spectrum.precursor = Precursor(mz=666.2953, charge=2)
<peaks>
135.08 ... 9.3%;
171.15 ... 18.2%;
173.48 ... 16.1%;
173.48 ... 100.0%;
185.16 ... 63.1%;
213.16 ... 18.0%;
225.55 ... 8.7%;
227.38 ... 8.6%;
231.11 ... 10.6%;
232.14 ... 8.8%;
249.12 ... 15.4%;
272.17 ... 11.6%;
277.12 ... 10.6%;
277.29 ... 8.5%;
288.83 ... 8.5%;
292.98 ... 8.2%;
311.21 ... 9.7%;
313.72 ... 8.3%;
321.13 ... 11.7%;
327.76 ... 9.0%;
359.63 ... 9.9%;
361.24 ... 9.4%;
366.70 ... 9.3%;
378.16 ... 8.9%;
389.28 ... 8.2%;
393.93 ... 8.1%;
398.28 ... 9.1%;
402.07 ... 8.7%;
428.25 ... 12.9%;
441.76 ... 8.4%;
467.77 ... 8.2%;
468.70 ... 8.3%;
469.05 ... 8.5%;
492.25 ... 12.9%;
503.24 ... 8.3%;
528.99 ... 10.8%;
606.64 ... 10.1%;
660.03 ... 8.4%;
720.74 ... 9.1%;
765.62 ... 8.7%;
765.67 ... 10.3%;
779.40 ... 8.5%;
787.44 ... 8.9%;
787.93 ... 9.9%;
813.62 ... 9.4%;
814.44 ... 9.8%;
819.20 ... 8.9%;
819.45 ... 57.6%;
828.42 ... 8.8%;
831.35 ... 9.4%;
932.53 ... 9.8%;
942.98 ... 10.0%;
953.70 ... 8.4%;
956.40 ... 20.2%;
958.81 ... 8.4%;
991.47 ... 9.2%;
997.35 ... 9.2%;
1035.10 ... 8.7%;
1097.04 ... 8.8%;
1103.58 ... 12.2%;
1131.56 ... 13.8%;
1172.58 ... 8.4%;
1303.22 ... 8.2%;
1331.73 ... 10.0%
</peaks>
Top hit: EFVSDFDPTM(+15.99)K, 90%
Mods: oxidation on M10; Formula: C59H86N12O21S; Mass error: +0.7 ppm; Bond coverage: 3 of 10; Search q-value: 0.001
Labelled peaks: y4 at 492.25 | y8 at 956.40 | b2 at 277.12 | y4-CH4SO at 428.25 | y9-CH4SO at 991.47 | a2 at 249.12

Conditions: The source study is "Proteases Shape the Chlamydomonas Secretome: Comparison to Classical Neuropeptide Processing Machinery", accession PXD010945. The sample material stems from Chlamydomonas reinhardtii. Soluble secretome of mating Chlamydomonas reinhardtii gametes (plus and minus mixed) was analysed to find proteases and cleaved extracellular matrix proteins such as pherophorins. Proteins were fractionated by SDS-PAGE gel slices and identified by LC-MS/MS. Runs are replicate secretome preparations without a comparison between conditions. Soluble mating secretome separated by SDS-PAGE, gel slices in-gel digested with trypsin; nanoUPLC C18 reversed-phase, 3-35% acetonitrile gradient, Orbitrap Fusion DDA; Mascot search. Sample details: material: soluble secretome of mating gametes; extract: SDS-PAGE gel slice, tryptic digest. The proteins underwent trypsin digestion. Data were collected with HCD fragmentation on Orbitrap Fusion.